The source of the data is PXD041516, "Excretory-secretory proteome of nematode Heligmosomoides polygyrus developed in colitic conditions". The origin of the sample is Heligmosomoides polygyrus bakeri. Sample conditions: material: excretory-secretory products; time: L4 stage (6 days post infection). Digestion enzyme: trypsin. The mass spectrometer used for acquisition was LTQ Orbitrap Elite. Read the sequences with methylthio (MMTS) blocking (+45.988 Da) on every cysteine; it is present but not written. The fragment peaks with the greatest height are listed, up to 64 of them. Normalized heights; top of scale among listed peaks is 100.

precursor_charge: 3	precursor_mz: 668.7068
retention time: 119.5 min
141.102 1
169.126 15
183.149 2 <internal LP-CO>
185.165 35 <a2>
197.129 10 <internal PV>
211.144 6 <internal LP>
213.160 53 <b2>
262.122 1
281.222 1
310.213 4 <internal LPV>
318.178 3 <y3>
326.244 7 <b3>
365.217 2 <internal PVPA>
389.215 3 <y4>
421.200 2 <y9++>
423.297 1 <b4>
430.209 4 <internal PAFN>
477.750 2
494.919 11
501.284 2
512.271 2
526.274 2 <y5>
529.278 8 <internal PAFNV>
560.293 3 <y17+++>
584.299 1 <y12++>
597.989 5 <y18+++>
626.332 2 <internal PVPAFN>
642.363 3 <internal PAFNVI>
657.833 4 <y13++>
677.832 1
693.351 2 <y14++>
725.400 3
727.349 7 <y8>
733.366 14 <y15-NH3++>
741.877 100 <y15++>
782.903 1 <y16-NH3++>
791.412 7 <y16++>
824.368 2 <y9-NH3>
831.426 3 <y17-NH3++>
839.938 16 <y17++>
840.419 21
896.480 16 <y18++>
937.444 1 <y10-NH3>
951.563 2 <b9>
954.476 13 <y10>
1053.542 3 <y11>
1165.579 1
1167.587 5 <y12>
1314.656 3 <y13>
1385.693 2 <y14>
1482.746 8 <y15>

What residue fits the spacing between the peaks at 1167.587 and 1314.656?
They sit 147.069 apart, and that matches phenylalanine (F) (residue mass 147.068).

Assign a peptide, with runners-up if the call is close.
VILPVPAFNVINGGSHAGNK
Estimated confidence: confident, 99%